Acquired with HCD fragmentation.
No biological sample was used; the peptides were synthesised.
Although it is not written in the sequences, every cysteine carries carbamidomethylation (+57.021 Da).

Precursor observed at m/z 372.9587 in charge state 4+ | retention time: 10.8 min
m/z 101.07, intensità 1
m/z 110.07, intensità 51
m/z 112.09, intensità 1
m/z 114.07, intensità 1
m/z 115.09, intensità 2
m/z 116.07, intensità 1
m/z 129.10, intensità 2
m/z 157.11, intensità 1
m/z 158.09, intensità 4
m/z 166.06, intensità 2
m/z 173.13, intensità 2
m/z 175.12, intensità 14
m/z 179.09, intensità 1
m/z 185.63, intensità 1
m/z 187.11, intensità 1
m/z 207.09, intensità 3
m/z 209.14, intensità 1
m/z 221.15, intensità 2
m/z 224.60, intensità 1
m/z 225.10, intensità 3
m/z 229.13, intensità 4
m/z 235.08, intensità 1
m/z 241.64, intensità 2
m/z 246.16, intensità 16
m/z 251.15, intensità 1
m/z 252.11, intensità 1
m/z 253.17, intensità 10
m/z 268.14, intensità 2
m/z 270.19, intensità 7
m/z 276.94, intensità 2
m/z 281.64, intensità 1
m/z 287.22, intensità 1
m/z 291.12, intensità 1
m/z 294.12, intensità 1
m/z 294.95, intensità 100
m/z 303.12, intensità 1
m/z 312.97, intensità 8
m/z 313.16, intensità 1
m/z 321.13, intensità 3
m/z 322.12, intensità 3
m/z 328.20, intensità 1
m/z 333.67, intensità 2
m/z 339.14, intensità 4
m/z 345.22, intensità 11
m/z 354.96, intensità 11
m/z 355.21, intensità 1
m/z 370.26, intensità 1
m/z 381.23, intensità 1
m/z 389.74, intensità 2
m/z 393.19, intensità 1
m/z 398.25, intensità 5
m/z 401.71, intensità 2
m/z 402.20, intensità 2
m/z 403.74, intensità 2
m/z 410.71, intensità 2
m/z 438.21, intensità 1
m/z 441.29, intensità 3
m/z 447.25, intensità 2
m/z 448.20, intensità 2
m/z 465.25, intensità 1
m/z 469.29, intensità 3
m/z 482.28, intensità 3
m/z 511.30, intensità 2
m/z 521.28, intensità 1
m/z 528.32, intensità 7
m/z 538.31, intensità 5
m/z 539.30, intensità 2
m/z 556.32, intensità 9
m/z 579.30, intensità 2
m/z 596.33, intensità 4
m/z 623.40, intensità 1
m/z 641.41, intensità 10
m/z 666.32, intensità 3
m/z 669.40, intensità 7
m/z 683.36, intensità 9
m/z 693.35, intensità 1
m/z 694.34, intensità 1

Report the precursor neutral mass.
It comes to 1487.806 Da, via (m/z − 1.00728) × 4.

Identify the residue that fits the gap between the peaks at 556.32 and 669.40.
The gap amounts to 113.08; the matching residue is leucine or isoleucine (L/I) at residue mass 113.08.

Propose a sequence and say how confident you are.
LRQASIHSNHVAR
ID confidence: 99%

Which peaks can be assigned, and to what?
175.12: y1; 246.16: y2; 345.22: y3; 482.28: y4; 241.64: y4(2+); 596.33: y5; 683.36: y6; 410.71: y7(2+); 270.19: b2; 398.25: b3; 469.29: b4; 556.32: b5; 669.40: b6; 403.74: b7(2+); 447.25: b8(2+); 157.11: y1-18; 158.09: y1-17; 229.13: y2-17; 328.20: y3-17; 465.25: y4-17; 579.30: y5-17; 666.32: y6-17; 333.67: y6-17(2+); 401.71: y7-18(2+); 402.20: y7-17(2+); 253.17: b2-17; 381.23: b3-17; 538.31: b5-18; 370.26: a3; 441.29: a4; 528.32: a5; 641.41: a6; 207.09: int(HS-18); 225.10: int(HS); 251.15: int(IH); 252.11: int(NH); 321.13: int(HSN-18); 339.14: int(HSN); 438.21: int(SNHV); 101.07: immonium Q; 110.07: immonium H; 112.09: immonium R-17

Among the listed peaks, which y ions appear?
y1, y2, y3, y4, y5, y6 and y7.

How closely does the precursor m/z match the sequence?
The error is -0.8 ppm relative to the theoretical m/z of 372.9590.

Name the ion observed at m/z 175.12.
The peak at m/z 175.12 comes from y1, that is, the last residue (R), charge 1+.

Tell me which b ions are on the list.
b2, b3, b4, b5, b6, b7 and b8.